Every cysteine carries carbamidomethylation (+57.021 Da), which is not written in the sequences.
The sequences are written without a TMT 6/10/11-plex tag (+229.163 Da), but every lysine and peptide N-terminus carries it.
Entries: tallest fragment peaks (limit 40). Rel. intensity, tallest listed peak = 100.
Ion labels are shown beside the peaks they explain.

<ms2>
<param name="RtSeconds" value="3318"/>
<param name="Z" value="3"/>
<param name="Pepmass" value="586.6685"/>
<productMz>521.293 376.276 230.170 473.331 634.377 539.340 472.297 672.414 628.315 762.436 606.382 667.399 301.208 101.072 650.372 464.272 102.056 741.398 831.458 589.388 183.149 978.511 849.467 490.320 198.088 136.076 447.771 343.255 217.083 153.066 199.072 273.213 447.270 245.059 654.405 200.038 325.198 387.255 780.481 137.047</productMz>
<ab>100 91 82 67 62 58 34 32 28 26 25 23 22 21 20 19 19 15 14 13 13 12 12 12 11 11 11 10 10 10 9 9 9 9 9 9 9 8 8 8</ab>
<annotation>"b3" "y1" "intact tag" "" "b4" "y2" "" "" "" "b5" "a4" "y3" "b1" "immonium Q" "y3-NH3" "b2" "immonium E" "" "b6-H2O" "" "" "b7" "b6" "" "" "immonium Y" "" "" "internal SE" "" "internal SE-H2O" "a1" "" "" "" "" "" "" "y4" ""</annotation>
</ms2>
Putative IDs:
1. AYGLQSELQYK [very strong, 99%]
PTMs: only the fixed ones; Molecular formula: C75[13C]8H130N16[15N]2O23; Calculated monoisotopic mass: 1756.9765 Da; Precursor error: +4.1 ppm; Intensity explained: 67%; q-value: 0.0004; Taxon: Mus musculus; Observed mass: 1756.984 Da; Residues the ladder does not order: none

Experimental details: Taxon: Mus musculus. Experimental condition: material: skeletal muscle. The digest was prepared with trypsin. Source instrument: Q Exactive HF.